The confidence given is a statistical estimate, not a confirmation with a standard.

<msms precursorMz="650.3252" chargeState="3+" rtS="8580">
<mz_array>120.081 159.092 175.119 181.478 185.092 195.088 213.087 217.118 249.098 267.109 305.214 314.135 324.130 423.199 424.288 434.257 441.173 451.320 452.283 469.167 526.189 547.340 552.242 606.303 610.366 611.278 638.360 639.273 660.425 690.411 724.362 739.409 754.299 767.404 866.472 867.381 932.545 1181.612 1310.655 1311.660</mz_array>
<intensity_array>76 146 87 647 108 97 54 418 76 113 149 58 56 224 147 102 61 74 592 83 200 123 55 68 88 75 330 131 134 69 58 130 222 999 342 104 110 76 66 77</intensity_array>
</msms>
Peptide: [TMTpro]-FWEVISDEHGIDPT
Probability correct: 99%
Modified residues: a TMTpro tag on the N-terminus | Elemental formula: C83[13C]7H130N18[15N]2O28 | Calculated monoisotopic mass: 1947.9539 Da | Mass error: -0.1 ppm | Matched intensity: 67% | Backbone bonds with an ion: 8 of 13 | Measured neutral mass: 1947.954 Da | Peptide ends: one end was not made by the enzyme | Order taken from the database: I5-D7, G10-D12, P13-T14
Peak labels:
immonium F 120.08
immonium W 159.09
internal-DP-28 185.09
internal-HG 195.09
internal-DP 213.09
y2 217.12
internal-EH-18 249.10
internal-EH 267.11
whole tag 305.21
y3-18 314.14
internal-EHG 324.13
internal-HGID 423.20
a1 424.29
b1 452.28
internal-SDEH 469.17
a2 610.37
b2 638.36
b9(2+) 724.36
a3 739.41
b3 767.40
b4 866.47
b7 1181.61
b8 1310.66
b8 isotope 1311.66

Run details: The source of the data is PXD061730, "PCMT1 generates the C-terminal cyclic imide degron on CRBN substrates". Organisms in this study: Homo sapiens and Mus musculus. Recorded for this sample: run type: fraction series; material: hippocampus; tmt channels: wild type and Crbn knockout mice (4 each); fraction: 4. Digestion: trypsin. Instrument and fragmentation method: Orbitrap Eclipse, HCD.